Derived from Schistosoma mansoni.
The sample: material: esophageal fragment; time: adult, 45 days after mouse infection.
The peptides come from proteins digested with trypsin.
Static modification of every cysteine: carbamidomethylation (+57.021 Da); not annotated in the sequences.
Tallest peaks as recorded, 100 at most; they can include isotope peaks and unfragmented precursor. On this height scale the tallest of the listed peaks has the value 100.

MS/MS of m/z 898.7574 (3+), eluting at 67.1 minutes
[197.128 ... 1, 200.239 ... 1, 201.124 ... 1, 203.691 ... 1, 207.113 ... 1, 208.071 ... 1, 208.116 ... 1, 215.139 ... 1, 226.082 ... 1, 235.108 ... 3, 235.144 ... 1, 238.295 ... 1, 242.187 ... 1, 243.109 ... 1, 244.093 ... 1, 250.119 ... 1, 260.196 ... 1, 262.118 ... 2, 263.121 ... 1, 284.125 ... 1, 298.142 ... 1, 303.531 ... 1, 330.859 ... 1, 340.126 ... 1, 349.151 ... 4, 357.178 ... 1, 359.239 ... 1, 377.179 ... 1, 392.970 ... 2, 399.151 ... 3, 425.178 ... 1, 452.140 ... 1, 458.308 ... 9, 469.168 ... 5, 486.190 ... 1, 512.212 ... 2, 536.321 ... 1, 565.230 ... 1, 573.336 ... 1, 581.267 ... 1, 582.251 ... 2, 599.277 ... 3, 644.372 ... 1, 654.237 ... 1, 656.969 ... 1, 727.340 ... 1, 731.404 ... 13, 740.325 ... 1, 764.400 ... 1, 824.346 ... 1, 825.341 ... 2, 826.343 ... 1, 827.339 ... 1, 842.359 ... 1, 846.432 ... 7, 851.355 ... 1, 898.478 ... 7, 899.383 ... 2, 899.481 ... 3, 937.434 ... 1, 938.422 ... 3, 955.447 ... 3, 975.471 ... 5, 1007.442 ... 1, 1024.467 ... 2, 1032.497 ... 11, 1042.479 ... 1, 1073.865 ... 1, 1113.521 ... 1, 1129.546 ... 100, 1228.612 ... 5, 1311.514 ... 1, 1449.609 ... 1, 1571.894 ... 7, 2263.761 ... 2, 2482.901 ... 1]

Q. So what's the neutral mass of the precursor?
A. Mass (neutral) 2693.250 Da, computed as (m/z − 1.00728) × 3.

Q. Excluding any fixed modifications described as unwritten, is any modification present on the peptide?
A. No reportable modification.

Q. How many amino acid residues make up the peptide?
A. The peptide is 24 residues long.

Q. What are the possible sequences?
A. QNNELQDISFNYVPGEDSADVLAR
Chance of being right: 99%
Also possible: -

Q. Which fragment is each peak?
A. 197.128 is int. VP; 201.124 is int. IS; 207.113 is int. SF-CO; 208.116 is int. SF-CO 13C; 226.082 is b2-NH3; 235.108 is int. SF; 243.109 is b2; 244.093 is int. NE; 262.118 is int. FN; 263.121 is int. FN 13C; 284.125 is int. PGE; 340.126 is b3-NH3; 349.151 is int. SFN; 357.178 is int. NEL; 359.239 is y3; 377.179 is int. NYV; 399.151 is int. PGED; 425.178 is int. FNY; 458.308 is y4; 469.168 is b4-NH3; 486.190 is b4; 512.212 is int. SFNY; 573.336 is y5; 581.267 is b5-H2O; 582.251 is b5-NH3; 599.277 is b5; 644.372 is y6; 727.340 is b6; 731.404 is y7; 824.346 is b7-H2O; 825.341 is b7-NH3; 826.343 is b7-NH3 13C; 842.359 is b7; 846.432 is y8; 937.434 is b8-H2O; 938.422 is b8-NH3; 955.447 is b8; 975.471 is y9; 1024.467 is b9-H2O; 1032.497 is y10; 1042.479 is b9; 1129.546 is y11; 1228.612 is y12

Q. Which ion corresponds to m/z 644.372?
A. mz=644.372; ion=y6; description=the last 6 residues (ADVLAR), charge 1+

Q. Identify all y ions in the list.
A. y3, y4, y5, y6, y7, y8, y9, y10, y11 and y12.

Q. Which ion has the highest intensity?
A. What appears at m/z 1129.546 is y11, namely the last 11 residues (PGEDSADVLAR), charge 1+.

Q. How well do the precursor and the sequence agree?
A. The error is -2.4 ppm, given a calculated m/z of 898.7596.